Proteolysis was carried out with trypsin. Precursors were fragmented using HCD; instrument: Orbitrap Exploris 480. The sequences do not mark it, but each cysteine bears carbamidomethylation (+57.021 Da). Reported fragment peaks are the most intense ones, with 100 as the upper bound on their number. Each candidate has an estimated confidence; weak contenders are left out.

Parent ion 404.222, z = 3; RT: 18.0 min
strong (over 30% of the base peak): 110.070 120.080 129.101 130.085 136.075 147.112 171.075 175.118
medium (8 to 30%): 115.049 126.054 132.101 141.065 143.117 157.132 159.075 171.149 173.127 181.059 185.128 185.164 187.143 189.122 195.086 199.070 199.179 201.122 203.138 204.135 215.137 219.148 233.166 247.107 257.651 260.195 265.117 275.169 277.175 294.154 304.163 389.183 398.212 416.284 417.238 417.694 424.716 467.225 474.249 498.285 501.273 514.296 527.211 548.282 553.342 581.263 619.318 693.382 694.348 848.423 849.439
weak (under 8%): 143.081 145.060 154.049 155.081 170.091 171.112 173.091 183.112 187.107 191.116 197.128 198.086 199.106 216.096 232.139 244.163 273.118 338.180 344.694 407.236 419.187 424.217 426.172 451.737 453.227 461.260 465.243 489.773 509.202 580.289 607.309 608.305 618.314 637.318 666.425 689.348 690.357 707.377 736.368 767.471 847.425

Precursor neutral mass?
The value is 1209.644 Da, the product of (m/z − 1.00728) and 3.

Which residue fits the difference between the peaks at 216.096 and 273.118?
Between the peaks lies a gap of 57.022, matching glycine (G), for which the residue mass is 57.021.

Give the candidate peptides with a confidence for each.
QSGGNTLHGVLK
Confidence: secure

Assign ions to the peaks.
110.070 [immonium H] | 129.101 [y1-18] | 130.085 [y1-17] | 147.112 [y1] | 198.086 [b2-18] | 199.070 [b2-17] | 216.096 [b2] | 260.195 [y2] | 273.118 [b3] | 277.175 [y5^2+] | 294.154 [int HGV] | 389.183 [b8-18^2+] | 407.236 [int LHGV] | 416.284 [y4] | 417.694 [b9-18^2+] | 426.172 [b5-18] | 461.260 [y9-17^2+] | 467.225 [b10-18^2+] | 489.773 [y10-17^2+] | 498.285 [y10^2+] | 553.342 [y5] | 666.425 [y6] | 767.471 [y7]

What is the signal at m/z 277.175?
The peak at m/z 277.175 belongs to y5^2+, i.e. the last 5 residues (HGVLK), charge 2+.

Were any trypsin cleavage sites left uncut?
Missed sites: 0.

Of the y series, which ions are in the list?
y1, y2, y4, y5, y6, y7 and y10.